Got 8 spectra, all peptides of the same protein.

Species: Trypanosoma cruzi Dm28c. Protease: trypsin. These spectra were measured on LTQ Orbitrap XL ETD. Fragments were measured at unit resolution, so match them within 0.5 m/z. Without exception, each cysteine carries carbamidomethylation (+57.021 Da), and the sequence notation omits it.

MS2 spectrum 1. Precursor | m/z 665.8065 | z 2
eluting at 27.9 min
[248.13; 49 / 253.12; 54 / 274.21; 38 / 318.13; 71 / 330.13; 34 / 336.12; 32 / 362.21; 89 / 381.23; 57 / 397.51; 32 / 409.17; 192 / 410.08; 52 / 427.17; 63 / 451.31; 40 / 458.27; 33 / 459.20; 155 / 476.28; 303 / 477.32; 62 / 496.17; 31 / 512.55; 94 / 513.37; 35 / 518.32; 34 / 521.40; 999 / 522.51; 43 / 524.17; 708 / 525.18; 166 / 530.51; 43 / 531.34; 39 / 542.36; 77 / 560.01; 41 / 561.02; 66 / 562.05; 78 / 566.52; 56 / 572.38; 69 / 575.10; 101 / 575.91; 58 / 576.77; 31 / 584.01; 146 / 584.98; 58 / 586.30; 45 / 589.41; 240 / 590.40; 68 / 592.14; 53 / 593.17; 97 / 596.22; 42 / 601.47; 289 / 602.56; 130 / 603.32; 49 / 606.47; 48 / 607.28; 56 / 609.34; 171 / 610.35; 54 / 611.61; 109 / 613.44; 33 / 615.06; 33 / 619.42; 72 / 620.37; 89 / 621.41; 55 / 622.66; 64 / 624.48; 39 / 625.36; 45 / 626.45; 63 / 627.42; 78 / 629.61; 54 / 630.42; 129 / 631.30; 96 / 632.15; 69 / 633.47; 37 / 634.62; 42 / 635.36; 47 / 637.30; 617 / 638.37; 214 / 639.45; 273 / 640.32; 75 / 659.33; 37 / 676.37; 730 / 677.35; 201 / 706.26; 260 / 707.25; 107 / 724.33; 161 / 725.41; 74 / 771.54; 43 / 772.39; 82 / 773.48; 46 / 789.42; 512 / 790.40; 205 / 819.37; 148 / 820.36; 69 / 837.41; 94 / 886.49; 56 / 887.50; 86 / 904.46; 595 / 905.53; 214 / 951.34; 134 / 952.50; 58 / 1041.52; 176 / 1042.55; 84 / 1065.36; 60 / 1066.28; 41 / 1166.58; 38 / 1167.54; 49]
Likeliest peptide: ECHDLSINNTK (confidence 99%)
Annotation:
ion	m/z
y(2)	248.13
y(3)	362.21
y(4)	476.28
y(5)	589.41
y(6)	676.37
y(7)	789.42
y(8)	904.46
y(9)	1041.52
y(9)(2+)	521.40
y(10)(2+)	601.47
b(3)	427.17
y(4)-H2O	458.27
y(4)-NH3	459.20
y(5)-NH3	572.38
y(6)-NH3	659.33
y(7)-NH3	772.39
y(8)-H2O	886.49
y(8)-NH3	887.50
b(3)-H2O	409.17
b(4)-H2O	524.17
b(5)-H2O	637.30
b(6)-H2O	724.33
b(7)-H2O	837.41
b(8)-H2O	951.34
b(9)-H2O	1065.36
b(10)-H2O	1166.58
b(10)-NH3	1167.54
b(3)-H2O M+1	410.08
y(4) M+1	477.32
b(4)-H2O M+1	525.18
y(5) M+1	590.40
b(5)-H2O M+1	638.37
y(6) M+1	677.35
b(6)-H2O M+1	725.41
y(7)-NH3 M+1	773.48
y(7) M+1	790.40
y(8) M+1	905.53
y(9) M+1	1042.55
b(9)-H2O M+1	1066.28

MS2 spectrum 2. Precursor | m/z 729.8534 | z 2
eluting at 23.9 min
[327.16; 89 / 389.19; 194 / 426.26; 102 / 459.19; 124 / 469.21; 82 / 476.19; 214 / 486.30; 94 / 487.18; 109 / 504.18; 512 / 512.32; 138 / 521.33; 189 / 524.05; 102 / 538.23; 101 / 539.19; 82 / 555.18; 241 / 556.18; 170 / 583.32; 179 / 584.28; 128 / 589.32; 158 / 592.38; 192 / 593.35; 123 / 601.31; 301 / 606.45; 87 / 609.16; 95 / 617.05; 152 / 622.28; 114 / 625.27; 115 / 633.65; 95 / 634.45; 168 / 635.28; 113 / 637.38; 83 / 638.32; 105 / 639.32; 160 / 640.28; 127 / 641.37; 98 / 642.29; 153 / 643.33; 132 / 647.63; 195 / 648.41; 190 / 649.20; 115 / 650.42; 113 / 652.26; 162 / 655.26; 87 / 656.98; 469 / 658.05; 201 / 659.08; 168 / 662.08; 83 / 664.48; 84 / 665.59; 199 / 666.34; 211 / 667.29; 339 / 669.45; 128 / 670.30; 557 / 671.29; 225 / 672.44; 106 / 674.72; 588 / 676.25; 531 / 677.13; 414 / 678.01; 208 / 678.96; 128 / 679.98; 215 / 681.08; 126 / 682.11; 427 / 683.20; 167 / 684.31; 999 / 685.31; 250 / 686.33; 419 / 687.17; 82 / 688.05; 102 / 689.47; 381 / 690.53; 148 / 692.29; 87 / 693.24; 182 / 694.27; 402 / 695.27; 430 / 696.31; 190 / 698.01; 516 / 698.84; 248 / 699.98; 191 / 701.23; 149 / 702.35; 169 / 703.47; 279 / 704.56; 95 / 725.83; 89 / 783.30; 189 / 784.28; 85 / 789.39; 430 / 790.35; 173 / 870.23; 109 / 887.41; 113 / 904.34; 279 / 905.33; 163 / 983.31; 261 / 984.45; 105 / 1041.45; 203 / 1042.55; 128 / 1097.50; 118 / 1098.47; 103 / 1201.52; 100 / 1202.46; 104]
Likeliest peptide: KECHDLSINNTK (confidence 99%)
Annotation:
ion	m/z
y(4)	476.19
y(5)	589.32
y(6)	676.25
y(7)	789.39
y(8)	904.34
y(9)	1041.45
y(10)	1201.52
y(10)(2+)	601.31
b(4)	555.18
b(5)	670.30
b(6)	783.30
b(7)	870.23
b(8)	983.31
b(9)	1097.50
b(4)-NH3	538.23
b(5)-H2O	652.26
a(5)	642.29
b(11)(2+) or y(11)-H2O(2+)	656.98
b(5) M+1	671.29
b(6) M+1	784.28
y(7) M+1	790.35
y(8) M+1	905.33
b(8) M+1	984.45
y(9) M+1	1042.55
b(9) M+1	1098.47

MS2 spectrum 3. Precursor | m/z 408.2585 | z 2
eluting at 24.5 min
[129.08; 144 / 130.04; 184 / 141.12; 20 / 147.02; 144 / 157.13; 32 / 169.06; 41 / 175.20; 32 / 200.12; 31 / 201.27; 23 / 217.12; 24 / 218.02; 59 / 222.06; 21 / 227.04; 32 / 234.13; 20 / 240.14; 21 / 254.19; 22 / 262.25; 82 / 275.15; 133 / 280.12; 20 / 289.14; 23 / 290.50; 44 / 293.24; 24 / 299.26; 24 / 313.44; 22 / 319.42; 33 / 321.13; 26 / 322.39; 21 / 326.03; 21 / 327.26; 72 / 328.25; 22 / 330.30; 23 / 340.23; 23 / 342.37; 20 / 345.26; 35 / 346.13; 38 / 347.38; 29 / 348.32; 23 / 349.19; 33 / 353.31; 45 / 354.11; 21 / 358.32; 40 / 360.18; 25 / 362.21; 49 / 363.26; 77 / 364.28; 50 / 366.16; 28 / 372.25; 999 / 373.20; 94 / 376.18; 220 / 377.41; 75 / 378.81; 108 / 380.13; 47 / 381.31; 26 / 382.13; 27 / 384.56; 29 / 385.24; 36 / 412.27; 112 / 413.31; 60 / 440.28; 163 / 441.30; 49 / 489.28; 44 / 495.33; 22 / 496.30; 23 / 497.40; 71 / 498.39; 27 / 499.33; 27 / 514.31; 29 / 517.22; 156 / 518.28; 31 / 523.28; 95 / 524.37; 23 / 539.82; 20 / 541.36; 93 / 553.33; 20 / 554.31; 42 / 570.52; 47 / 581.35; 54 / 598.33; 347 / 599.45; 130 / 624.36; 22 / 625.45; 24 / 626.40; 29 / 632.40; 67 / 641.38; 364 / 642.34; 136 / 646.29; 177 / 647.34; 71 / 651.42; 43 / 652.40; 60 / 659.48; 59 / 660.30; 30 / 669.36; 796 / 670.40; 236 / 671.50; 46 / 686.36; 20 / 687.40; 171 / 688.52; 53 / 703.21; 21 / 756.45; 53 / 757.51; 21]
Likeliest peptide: RGLITGAK (confidence 99%)
Annotation:
ion	m/z
y(1)	147.02
y(3)	275.15
y(4)	376.18
y(5)	489.28
y(7)	659.48
b(3)	327.26
b(4)	440.28
b(5)	541.36
b(6)	598.33
b(7)	669.36
y(1)-NH3	130.04
y(2)-H2O	200.12
b(5)-H2O	523.28
b(6)-NH3	581.35
b(7)-H2O	651.42
b(7)-NH3	652.40
a(3)	299.26
a(4)	412.27
a(1) or y(1)-H2O	129.08
a(7) or y(7)-H2O	641.38
b(4) M+1	441.30
b(6) M+1	599.45
y(7) M+1	660.30
b(7) M+1	670.40

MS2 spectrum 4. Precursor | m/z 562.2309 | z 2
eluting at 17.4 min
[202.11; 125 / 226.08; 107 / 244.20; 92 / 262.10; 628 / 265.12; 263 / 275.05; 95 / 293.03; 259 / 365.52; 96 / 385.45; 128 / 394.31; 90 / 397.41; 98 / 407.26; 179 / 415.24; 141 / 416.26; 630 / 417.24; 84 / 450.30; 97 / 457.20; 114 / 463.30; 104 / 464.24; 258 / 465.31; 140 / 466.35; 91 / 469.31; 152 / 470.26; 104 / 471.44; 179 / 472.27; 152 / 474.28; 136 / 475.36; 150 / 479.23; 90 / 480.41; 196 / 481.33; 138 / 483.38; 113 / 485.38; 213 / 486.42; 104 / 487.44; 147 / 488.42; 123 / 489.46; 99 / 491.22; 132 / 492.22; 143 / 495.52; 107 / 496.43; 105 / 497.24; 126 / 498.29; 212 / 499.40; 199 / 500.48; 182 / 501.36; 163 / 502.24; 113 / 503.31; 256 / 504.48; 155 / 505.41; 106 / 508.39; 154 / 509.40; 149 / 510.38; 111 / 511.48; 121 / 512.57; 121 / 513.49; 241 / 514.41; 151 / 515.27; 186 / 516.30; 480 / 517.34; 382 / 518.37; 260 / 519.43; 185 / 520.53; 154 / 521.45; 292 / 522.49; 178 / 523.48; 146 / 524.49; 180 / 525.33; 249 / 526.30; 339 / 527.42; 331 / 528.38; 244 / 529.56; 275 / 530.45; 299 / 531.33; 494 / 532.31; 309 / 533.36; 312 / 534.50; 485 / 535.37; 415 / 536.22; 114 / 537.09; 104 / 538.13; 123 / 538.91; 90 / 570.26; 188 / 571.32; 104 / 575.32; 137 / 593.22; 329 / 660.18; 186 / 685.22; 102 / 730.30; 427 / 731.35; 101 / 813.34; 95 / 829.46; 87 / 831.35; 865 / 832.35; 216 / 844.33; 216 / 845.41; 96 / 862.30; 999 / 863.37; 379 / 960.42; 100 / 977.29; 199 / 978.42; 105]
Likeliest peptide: YETHESDDK (confidence 99%)
Annotation:
ion	m/z
y(2)	262.10
y(4)	464.24
y(5)	593.22
y(6)	730.30
y(7)	831.35
y(7)(2+)	416.26
y(8)	960.42
b(2)	293.03
b(4)	531.33
b(5)	660.18
b(7)	862.30
b(8)	977.29
y(7)-H2O	813.34
b(2)-H2O	275.05
b(7)-H2O	844.33
a(2)	265.12
y(6) M+1	731.35
y(7) M+1	832.35
b(7)-H2O M+1	845.41
b(7) M+1	863.37
b(8) M+1	978.42

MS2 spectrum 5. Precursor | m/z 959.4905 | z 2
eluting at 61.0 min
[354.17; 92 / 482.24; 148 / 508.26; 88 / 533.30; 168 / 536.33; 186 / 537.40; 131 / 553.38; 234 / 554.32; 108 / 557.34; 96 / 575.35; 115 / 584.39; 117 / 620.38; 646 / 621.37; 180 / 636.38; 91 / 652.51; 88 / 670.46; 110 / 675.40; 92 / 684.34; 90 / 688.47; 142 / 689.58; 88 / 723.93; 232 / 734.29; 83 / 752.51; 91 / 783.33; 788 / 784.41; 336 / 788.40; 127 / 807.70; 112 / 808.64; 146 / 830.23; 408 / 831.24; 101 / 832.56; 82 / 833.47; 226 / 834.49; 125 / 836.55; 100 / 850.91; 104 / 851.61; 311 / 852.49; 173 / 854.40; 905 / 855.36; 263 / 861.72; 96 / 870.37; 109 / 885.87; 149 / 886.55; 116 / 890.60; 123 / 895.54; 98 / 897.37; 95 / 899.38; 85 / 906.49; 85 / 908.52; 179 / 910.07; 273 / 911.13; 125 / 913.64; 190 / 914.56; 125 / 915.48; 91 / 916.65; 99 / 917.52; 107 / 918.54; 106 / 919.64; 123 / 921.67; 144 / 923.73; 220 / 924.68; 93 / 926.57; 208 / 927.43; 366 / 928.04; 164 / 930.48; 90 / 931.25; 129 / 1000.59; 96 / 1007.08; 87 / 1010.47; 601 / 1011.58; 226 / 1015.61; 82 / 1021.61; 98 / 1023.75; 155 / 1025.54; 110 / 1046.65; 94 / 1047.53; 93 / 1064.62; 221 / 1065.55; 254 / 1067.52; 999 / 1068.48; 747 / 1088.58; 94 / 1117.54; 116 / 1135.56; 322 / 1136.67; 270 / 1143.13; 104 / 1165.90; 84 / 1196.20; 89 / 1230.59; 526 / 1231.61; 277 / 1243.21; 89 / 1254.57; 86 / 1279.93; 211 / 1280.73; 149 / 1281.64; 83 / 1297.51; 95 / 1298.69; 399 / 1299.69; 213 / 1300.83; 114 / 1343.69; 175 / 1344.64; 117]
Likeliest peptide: GFVVTALYGGVAYSTQER (confidence 99%)
Annotation:
ion	m/z
y(4)	533.30
y(5)	620.38
y(6)	783.33
y(7)	854.40
y(9)	1010.47
y(10)	1067.52
y(11)	1230.59
y(12)	1343.69
b(6)	575.35
b(7)	688.47
b(8)	851.61
b(9)	908.52
b(11)	1064.62
b(12)	1135.56
b(13)	1298.69
b(6)-H2O	557.34
b(7)-H2O	670.46
b(8)-H2O	833.47
y(5) M+1	621.37
y(6) M+1	784.41
b(8)-H2O M+1	834.49
b(8) M+1	852.49
y(7) M+1	855.36
y(9) M+1	1011.58
y(10) M+1	1068.48
b(12) M+1	1136.67
y(11) M+1	1231.61
b(13) M+1	1299.69
y(12) M+1	1344.64

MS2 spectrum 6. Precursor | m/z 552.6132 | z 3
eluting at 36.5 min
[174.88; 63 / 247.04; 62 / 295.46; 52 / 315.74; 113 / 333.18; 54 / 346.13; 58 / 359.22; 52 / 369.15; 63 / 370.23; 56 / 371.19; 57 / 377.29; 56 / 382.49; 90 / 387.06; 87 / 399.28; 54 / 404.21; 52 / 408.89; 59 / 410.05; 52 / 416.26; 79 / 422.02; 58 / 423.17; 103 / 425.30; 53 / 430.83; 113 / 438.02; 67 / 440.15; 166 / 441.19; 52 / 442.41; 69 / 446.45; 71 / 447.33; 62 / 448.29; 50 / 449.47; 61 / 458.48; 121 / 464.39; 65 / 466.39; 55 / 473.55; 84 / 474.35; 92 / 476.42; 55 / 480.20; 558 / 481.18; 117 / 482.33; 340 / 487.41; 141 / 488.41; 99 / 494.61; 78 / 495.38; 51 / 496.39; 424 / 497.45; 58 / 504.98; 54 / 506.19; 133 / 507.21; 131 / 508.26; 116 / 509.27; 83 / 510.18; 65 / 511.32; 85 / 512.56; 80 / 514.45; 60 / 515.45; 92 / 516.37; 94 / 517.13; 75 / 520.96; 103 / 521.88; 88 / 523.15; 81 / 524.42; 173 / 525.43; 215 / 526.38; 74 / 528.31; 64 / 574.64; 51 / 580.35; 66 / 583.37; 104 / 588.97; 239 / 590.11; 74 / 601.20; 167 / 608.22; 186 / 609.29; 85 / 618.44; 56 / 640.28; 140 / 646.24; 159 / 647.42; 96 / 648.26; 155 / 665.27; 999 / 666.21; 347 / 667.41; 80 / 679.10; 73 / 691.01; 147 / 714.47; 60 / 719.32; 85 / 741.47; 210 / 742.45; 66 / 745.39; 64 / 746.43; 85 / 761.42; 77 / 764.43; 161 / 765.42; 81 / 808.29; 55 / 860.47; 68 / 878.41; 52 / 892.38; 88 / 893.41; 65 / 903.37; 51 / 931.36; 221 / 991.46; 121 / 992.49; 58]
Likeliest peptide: KKEFIDMVGQGTM[Oxidation]R (confidence 99%)
Annotation:
ion	m/z
y(3)	423.17
y(4)	480.20
y(5)	608.22
y(6)	665.27
y(9)(2+)	506.19
b(5)	646.24
b(6)	761.42
b(7)	892.38
b(8)	991.46
b(8)(2+)	496.39
b(10)(2+)	588.97
b(13)(2+)	741.47
y(6)-NH3	648.26
b(3)-NH3	369.15
b(8)-H2O(2+)	487.41
y(13)(2+) or y(7)	764.43
y(4) M+1	481.18
y(5) M+1	609.29
y(6) M+1	666.21
b(8) M+1	992.49

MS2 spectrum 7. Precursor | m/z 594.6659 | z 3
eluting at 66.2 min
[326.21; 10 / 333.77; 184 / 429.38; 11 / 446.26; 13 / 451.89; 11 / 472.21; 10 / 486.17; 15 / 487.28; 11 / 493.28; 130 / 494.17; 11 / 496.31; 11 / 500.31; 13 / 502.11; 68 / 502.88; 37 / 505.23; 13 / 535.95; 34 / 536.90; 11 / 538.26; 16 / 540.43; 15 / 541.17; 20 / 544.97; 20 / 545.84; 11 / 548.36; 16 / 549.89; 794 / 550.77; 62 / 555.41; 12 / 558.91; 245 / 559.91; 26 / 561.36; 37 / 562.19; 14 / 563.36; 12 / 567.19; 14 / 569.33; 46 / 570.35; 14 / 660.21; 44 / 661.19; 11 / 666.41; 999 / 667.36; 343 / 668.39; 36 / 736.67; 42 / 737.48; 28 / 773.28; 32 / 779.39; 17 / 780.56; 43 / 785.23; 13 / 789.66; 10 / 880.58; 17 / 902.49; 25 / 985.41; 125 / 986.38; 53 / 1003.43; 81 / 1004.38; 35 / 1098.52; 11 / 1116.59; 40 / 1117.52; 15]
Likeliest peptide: GM[Oxidation]QLDVIETLPPIIAR (confidence 99%)
Annotation:
ion	m/z
y(5)	569.33
y(6)	666.41
y(6)(2+)	333.77
b(5)	561.36
b(6)	660.21
b(7)	773.28
b(8)	902.49
b(9)	1003.43
b(10)	1116.59
b(10)(2+)	558.91
y(14)-H2O(2+)	780.56
b(9)-H2O	985.41
b(9)-H2O(2+)	493.28
b(10)-H2O(2+)	549.89
b(5) M+1	562.19
y(5) M+1	570.35
b(6) M+1	661.19
y(6) M+1	667.36
b(9) M+1	1004.38
b(10) M+1	1117.52

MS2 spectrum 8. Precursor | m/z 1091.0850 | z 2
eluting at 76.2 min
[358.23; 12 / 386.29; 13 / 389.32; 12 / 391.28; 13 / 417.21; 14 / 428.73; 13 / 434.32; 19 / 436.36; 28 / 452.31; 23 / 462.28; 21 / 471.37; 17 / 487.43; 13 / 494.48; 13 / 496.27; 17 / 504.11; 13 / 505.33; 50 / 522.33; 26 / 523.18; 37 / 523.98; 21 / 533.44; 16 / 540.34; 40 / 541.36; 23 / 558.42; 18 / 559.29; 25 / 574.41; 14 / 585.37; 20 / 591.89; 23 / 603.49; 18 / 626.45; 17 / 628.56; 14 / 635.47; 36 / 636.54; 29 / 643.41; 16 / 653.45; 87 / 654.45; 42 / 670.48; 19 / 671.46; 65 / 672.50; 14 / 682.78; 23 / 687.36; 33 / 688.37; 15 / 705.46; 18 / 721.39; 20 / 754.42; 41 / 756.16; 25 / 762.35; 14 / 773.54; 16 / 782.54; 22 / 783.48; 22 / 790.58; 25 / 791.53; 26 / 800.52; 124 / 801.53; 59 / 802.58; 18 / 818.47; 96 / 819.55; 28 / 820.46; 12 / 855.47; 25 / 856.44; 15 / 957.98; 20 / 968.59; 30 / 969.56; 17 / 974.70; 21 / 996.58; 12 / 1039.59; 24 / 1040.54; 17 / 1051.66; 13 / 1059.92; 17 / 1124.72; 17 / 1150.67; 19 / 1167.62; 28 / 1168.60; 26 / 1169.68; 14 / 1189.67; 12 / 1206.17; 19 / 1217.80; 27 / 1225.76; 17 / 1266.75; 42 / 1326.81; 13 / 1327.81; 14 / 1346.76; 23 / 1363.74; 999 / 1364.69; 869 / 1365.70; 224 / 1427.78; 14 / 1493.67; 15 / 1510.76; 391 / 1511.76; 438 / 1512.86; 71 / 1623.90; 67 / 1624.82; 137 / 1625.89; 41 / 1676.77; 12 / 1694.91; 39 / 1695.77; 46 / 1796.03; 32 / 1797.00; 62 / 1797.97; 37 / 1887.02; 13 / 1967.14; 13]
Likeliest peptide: SQGITALFPVQALTYEAIMK (confidence 99%)
Annotation:
ion	m/z
y(3)	391.28
y(4)	462.28
y(6)	754.42
y(7)	855.47
y(8)	968.59
y(9)	1039.59
y(10)	1167.62
y(11)	1266.75
y(12)	1363.74
y(13)	1510.76
y(13)(2+)	756.16
y(14)	1623.90
y(15)	1694.91
y(16)	1796.03
b(7)	671.46
b(8)	818.47
b(13)	1326.81
b(14)	1427.78
y(12)-NH3	1346.76
y(18)-H2O(2+)	974.70
b(6)-H2O	540.34
b(7)-H2O	653.45
b(8)-H2O	800.52
a(8)	790.58
b(7) M+1	672.50
b(8) M+1	819.55
y(7) M+1	856.44
y(8) M+1	969.56
y(9) M+1	1040.54
y(10) M+1	1168.60
y(12) M+1	1364.69
y(13) M+1	1511.76
y(15) M+1	1695.77

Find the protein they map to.
RNA helicase (TCDM_07268, V5BEY7).

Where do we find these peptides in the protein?
YETHESDDK (26-34), SQGITALFPVQALTYEAIMK (67-86), GFVVTALYGGVAYSTQER (153-170), KKEFIDMVGQGTMR (262-275), KECHDLSINNTK (318-329), ECHDLSINNTK (319-329), RGLITGAK (496-503), GMQLDVIETLPPIIAR (568-583).

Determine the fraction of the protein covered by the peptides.
The covered part amounts to 97 of 616 residues (16%).